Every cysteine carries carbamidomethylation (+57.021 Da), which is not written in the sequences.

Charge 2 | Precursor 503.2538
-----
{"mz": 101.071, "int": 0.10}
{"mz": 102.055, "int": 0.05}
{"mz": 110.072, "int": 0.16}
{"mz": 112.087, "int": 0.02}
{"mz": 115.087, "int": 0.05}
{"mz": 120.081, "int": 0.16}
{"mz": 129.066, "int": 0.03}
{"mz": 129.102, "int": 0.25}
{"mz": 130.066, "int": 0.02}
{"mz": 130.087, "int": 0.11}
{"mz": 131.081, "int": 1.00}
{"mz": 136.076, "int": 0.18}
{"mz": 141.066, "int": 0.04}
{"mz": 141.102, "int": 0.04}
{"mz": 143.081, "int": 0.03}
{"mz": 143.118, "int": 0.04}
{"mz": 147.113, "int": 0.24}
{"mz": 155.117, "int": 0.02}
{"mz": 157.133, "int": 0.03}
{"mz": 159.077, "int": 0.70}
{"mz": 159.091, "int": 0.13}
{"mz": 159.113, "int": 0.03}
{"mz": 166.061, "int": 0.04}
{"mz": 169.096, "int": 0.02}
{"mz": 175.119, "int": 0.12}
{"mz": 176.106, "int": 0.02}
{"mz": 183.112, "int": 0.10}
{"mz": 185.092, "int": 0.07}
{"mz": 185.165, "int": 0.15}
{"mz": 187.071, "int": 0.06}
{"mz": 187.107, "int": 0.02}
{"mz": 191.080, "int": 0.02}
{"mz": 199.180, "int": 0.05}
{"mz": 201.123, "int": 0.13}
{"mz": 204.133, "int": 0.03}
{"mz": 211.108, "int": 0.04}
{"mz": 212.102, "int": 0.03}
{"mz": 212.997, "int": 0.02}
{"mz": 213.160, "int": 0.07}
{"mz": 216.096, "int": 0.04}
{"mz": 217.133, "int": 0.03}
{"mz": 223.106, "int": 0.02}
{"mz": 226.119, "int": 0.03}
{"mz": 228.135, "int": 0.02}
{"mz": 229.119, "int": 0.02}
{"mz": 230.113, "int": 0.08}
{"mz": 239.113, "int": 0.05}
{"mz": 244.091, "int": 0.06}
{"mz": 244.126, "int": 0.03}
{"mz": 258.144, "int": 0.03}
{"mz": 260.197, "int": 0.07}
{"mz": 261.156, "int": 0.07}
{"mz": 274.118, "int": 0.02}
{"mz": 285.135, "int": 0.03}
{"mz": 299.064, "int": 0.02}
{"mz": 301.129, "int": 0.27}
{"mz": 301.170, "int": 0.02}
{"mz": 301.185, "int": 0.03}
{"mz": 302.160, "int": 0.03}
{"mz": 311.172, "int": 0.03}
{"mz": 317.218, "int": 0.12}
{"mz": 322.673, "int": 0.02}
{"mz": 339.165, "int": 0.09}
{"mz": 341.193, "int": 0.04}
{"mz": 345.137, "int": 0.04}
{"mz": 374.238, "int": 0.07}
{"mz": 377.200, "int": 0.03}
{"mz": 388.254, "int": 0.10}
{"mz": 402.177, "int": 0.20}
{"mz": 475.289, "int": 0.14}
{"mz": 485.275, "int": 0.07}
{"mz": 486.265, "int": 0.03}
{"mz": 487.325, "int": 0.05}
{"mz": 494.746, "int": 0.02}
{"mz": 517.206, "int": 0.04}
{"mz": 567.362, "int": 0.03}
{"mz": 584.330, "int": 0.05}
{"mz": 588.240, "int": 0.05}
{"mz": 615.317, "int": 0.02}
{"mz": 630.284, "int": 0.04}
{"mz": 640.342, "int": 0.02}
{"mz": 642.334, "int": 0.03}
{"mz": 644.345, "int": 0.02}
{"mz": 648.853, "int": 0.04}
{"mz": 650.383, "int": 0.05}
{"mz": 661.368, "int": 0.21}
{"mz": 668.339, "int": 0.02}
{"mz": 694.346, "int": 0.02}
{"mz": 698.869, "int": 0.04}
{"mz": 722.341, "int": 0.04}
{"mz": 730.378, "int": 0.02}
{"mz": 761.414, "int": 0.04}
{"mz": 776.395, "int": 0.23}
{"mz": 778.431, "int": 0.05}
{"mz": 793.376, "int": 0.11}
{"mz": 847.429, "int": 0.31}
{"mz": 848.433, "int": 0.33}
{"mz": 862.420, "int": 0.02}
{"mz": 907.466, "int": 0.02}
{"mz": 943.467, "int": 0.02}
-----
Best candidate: SAADWSAGIK
Confidence: 99%
Mods: none; Chemical formula: C44H68N12O15; Calculated mass: 1004.4927 Da; Bond coverage: 8 of 9; Protein: Phospholipase D1 (Pld1, Q9Z280); Protein's organism: Mus musculus; Measured neutral mass: 1004.493 Da
Labelled peaks: 101.071: internal-AG-CO, 115.087: internal-AA-CO, 129.066: internal-AG, 129.102: y1-H2O, 130.087: y1-NH3, 131.081: a2, 141.066: b2-H2O, 143.081: internal-AA, 147.113: y1, 159.077: b2, 159.091: imm. W, 187.071: internal-AD, 212.102: b3-H2O, 216.096: internal-SAG, 230.113: b3, 260.197: y2, 274.118: internal-WS, 317.218: y3, 322.673: y6-NH3²⁺, 345.137: b4, 388.254: y4, 402.177: internal-WSAG, 475.289: y5, 494.746: precursor-NH3²⁺, 644.345: y6-NH3, 661.368: y6, 776.395: y7, 847.429: y8, 848.433: y8 M+1

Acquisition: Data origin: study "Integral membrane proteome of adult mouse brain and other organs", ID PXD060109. The sample was obtained from Mus musculus. Cleaved with trypsin.